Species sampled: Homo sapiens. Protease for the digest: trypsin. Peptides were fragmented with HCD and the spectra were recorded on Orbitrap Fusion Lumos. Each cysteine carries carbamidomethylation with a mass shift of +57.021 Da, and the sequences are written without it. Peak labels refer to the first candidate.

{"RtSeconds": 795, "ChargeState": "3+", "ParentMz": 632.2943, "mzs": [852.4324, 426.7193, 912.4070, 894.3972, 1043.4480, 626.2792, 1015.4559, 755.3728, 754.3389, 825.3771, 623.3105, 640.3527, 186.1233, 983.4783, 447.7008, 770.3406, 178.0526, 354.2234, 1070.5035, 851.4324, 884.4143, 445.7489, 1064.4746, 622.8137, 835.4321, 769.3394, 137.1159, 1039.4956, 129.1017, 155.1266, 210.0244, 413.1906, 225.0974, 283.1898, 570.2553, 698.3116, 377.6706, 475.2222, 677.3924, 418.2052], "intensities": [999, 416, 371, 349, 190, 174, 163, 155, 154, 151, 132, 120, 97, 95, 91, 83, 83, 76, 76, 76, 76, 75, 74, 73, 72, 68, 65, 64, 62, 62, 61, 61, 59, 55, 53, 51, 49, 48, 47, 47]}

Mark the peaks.
y1 (155.1266) | y2 (283.1898) | y3 (354.2234) | y6 (640.3527) | y7 (755.3728) | y8 (852.4324) | y8++ (426.7193) | y9 (983.4783) | y10 (1070.5035) | b5 (626.2792) | b6 (754.3389) | b6++ (377.6706) | b7 (825.3771) | b7++ (413.1906) | b8 (912.4070) | b9 (1043.4480) | y1-H2O (137.1159) | y8-NH3++ (418.2052) | b8-H2O (894.3972) | b8-H2O++ (447.7008) | a8 (884.4143) | a9 (1015.4559) | PDNTAA internal (570.2553)

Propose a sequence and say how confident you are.
ER[Label:13C(6)15N(4)]NTDQASMPDNTAAQK[Label:13C(6)15N(2)]
Conf.: confident, 99%

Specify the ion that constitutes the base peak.
m/z 852.4324 is identified as y8, representing the last 8 residues (PDNTAAQK), charge 1+.

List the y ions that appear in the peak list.
y1, y2, y3, y6, y7, y8, y9 and y10.